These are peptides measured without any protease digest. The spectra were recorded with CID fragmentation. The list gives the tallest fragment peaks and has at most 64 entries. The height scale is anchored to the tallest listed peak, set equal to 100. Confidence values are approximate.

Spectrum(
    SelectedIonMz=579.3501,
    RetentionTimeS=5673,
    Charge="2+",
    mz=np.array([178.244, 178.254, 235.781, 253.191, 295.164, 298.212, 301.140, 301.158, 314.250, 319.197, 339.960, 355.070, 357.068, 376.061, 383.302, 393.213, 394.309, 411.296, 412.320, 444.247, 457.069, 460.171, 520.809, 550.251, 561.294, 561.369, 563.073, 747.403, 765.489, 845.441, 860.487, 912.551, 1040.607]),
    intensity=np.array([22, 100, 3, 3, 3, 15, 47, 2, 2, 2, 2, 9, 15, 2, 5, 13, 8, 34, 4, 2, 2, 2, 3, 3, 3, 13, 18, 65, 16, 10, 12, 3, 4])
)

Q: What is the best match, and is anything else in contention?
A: ALLLPTGVFQV (confidence 0.99)

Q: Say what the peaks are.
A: b3 (298.212), a4 (383.302), y3 (393.213), b4 (411.296), y7 (747.403), b8 (765.489), y8 (860.487), b9 (912.551), b10 (1040.607)

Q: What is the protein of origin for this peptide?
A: PHD finger protein 11 (PHF11, Q9UIL8), residues 26 to 36.

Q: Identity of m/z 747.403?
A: The annotation at m/z 747.403 is y7, which stands for the last 7 residues (PTGVFQV), charge 1+.

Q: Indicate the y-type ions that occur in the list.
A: y3, y7 and y8.